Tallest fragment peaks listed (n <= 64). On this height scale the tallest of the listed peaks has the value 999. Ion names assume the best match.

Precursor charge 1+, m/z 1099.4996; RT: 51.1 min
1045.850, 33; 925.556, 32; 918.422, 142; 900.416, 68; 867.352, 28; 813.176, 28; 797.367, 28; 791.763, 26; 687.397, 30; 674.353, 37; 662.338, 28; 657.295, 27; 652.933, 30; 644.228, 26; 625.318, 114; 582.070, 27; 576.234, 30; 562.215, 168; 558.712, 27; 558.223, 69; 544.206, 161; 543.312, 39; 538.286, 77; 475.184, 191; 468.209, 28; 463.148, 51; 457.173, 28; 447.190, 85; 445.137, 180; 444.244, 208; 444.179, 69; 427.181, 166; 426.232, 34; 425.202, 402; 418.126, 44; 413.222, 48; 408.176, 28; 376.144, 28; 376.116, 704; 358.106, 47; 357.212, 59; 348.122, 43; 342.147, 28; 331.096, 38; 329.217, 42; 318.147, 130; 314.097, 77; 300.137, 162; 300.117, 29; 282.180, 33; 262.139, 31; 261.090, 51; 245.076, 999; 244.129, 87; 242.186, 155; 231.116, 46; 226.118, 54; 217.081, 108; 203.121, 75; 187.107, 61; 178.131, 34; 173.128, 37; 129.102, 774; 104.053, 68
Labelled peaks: 425.20: y3 +KDY, 538.29: y4 +L, 625.32: y5 +S, 245.08: b2 +DE, 376.12: b3 +M, 475.18: b4 +V, 562.22: b5 +S, 918.42: b8 +LKD, 457.17: b4-H2O, 544.21: b5-H2O, 657.30: b6-H2O, 900.42: b8-H2O, 217.08: a2, 348.12: a3, 447.19: a4, 187.11: internal VS, 203.12: internal MV-CO, 231.12: internal MV, 242.19: internal LK, 244.13: internal KD, 261.09: internal EM, 300.14: internal MVS-H2O, 318.15: internal MVS, 329.22: internal SLK, 357.21: internal LKD, 444.24: internal SLKD, 104.05: immonium M
Assignment: DEMVSLKDY
Reliability: 0.99
Competing matches: none
Mods: none | Precursor mass error: +1.8 ppm | Intensity explained: 65% | Bond coverage: 6 of 8 | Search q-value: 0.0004 | Organism: Homo sapiens | Observed mass: 1098.492 Da | Order not shown by the fragments: D1-E2, K7-D8

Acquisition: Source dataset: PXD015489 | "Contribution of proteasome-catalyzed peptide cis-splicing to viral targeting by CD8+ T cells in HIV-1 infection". The biological material was derived from Homo sapiens. Sample details: strain: C8166; material: T cell line cells; treatment: HIV-1 IIIB infection; extract: HLA class I-bound peptides (W6/32 immunoprecipitation). Was there a digestion step? No, the peptides were measured without protease treatment. Analysis was carried out on Orbitrap Fusion Lumos.